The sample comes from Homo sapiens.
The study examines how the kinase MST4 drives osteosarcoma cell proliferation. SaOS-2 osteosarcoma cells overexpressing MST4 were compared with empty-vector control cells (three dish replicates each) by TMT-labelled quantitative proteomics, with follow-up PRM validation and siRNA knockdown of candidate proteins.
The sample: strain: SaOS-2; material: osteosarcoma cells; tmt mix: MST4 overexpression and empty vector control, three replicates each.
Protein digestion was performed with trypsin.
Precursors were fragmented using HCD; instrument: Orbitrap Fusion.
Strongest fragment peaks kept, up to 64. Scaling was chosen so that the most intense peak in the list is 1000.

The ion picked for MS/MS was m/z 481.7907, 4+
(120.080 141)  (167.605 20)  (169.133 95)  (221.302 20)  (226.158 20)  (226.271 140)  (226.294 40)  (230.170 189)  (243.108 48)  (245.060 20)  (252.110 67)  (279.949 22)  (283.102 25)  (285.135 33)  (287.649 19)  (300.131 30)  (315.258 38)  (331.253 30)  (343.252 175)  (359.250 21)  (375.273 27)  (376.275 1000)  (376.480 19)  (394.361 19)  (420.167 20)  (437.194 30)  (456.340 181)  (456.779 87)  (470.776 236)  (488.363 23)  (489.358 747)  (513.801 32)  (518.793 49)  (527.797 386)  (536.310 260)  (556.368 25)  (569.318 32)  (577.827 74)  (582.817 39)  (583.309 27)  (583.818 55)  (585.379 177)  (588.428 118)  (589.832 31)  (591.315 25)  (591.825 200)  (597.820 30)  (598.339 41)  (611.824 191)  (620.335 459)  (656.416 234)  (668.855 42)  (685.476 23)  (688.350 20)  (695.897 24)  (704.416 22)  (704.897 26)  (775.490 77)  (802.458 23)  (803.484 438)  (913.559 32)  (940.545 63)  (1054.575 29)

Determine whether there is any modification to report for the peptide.
Yes. Present: a TMT 6/10/11-plex tag on the N-terminus and a TMT 6/10/11-plex tag on K13.

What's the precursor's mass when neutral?
1923.134 Da; that is (m/z − 1.00728) times 4.

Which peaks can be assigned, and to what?
y(1) +K[+229.1629] 376.275 | y(2) +I 489.358 | y(3) +V 588.428 | y(4) +P 685.476 | b(1) +[+229.1629]-L 343.252 | b(2) +L 456.340 | b(3) +E 585.379 | b(4) +A 656.416 | b(5) +F 803.484 | b(6) +H 940.545 | b(6)(2+) 470.776 | b(7) +N 1054.575 | b(7)(2+) 527.797 | b(8)(2+) +Q 591.825 | b(9)(2+) +G 620.335 | b(10)(2+) +P 668.855 | y(1)-NH3 359.250 | b(7)-H2O(2+) 518.793 | b(8)-H2O(2+) 582.817 | b(8)-NH3(2+) 583.309 | b(9)-NH3(2+) 611.824 | a(1) 315.258 | a(5) 775.490 | NQ internal 243.108 | HN internal 252.110 | FH internal 285.135 | NQG internal 300.131 | imm F 120.080 | tag ion 230.170

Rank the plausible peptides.
[+229.1629]-LLEAFHNQGPVIK[+229.1629] (99%)

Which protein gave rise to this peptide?
Small ribosomal subunit protein uS7m (MRPS7, Q9Y2R9), residues 209 to 221.

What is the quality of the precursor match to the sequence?
From the calculated m/z, 481.7910, an error of -0.6 ppm follows.

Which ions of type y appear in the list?
y1, y2, y3 and y4.

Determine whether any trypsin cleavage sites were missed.
No missed sites.